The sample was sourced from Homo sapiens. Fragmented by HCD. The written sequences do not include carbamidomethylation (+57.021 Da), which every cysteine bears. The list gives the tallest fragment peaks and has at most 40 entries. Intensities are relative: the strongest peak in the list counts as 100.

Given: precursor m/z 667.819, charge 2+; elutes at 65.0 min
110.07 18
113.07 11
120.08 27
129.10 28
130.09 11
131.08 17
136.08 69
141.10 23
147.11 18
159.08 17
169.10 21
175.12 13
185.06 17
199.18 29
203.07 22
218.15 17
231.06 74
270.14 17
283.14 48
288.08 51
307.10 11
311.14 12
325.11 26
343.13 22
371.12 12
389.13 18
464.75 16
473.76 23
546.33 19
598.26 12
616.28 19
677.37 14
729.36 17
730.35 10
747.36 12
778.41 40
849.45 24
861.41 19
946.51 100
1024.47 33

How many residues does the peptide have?
13 residues long.

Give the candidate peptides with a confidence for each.
DDGTPATMSQIAK
Confidence: 99%
Lower-ranked matches: none in contention

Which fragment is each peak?
129.10: y1-H2O
130.09: y1-NH3
131.08: GT-CO internal
141.10: PA-CO internal
147.11: y1
159.08: GT internal
169.10: PA internal
203.07: a2
218.15: y2
231.06: b2
270.14: TPA internal
288.08: b3
371.12: b4-H2O
389.13: b4
464.75: y9-H2O++
473.76: y9++
546.33: y5
616.28: PATMSQ internal
677.37: y6
778.41: y7
849.45: y8
946.51: y9